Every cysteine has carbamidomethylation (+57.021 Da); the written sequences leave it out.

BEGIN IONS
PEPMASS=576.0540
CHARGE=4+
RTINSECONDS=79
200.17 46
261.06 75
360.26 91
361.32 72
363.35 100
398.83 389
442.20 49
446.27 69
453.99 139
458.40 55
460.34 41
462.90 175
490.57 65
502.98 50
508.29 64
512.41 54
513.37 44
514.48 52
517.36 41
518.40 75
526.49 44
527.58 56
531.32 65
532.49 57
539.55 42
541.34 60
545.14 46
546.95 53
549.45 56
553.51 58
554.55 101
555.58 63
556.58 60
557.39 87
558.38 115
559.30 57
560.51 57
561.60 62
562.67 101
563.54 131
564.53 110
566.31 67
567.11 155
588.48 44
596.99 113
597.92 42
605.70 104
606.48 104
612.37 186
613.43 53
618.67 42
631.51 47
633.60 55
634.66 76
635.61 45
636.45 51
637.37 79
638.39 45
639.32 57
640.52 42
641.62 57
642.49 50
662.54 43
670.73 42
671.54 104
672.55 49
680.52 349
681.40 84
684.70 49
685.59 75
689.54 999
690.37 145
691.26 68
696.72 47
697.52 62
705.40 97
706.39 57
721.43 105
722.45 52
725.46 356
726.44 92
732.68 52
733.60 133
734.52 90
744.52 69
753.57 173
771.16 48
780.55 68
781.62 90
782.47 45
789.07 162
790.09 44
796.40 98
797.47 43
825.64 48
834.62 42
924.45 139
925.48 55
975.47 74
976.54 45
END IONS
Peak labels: 360.26 [y3 +VNK], 721.43 [y6 +M[+15.9949]TL], 689.54 [y12++], 753.57 [y13++ +Q], 789.07 [y14++ +A], 541.34 [b5], 612.37 [b6 +A], 725.46 [b7 +L], 363.35 [b7++], 796.40 [b8 +A], 398.83 [b8++], 924.45 [b9 +Q], 462.90 [b9++], 557.39 [y5-NH3], 680.52 [y12-H2O++], 613.43 [b6 13C], 722.45 [y6 13C], 726.44 [b7 13C], 797.47 [b8 13C], 925.48 [b9 13C]
Possible identities:
1. VLAEQALAQPTTDELM[+15.9949]TLVNK (prob. 0.99)
PTMs: oxidation on M16
Formula: C99H169N25O35S
Calculated monoisotopic mass: 2300.1934 Da
Bond coverage: 7 of 20
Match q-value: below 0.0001
Order taken from the database: V1-Q5, P10-L15, M16-L18, V19-K21

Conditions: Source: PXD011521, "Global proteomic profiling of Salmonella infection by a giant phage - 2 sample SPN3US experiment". Proteolysis: trypsin. Source instrument: LTQ Orbitrap Velos. Fragment tolerance: 0.5 m/z.